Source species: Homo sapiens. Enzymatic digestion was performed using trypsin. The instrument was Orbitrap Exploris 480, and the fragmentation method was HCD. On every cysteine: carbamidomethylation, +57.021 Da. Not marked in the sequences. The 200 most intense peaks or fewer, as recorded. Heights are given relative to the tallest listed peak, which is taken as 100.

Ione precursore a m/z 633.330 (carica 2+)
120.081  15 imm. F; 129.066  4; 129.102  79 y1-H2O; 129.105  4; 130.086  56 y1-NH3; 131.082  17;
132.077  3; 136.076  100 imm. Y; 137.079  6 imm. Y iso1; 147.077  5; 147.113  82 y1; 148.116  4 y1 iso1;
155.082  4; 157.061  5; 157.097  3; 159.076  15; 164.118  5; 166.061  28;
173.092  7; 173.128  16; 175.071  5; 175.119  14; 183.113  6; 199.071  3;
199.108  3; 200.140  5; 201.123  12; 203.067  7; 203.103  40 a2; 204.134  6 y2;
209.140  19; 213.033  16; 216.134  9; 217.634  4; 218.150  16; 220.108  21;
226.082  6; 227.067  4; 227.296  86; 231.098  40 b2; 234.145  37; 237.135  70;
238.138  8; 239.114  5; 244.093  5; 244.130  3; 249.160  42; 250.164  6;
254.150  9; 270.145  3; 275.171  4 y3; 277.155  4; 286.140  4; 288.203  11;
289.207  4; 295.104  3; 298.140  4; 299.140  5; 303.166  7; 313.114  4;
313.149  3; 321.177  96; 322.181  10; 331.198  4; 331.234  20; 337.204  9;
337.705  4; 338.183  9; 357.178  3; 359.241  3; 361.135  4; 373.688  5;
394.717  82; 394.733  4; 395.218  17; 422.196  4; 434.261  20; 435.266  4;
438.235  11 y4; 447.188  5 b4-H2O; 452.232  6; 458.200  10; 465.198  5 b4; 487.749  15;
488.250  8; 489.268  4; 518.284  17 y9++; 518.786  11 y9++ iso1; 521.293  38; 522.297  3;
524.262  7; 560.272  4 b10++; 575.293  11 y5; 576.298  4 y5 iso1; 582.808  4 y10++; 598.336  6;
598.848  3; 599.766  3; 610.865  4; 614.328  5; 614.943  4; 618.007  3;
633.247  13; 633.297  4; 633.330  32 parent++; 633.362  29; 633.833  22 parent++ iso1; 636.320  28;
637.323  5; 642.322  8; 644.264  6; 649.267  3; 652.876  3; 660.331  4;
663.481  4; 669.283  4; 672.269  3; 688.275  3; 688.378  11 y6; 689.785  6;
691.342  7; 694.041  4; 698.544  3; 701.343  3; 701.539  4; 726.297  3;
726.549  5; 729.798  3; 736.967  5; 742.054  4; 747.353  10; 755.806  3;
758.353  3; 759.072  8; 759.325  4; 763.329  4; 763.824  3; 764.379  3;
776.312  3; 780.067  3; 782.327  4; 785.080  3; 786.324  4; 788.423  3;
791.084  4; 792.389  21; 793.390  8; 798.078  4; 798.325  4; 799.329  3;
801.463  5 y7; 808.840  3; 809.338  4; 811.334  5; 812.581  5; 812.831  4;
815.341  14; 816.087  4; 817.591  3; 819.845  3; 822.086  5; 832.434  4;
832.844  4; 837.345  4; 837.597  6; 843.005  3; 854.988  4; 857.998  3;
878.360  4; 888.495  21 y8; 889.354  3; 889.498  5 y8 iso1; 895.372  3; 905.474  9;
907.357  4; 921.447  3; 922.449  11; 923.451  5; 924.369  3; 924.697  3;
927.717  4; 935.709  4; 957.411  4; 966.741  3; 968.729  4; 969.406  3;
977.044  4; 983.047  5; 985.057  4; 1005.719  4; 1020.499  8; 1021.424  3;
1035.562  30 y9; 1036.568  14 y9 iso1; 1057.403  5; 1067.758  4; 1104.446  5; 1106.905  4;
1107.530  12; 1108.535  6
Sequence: TEFSIIHYAGK
Confidence: 99%
Other contenders: none
Elemental formula: C59H88N14O17
Monoisotopic mass: 1264.6452 Da
Backbone bonds with an ion: 10 of 10
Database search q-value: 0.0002
Protein: Myosin-11 (MYH11, P35749)
Protein positions: 573-583
Taxon: Homo sapiens
Order not shown by the fragments: none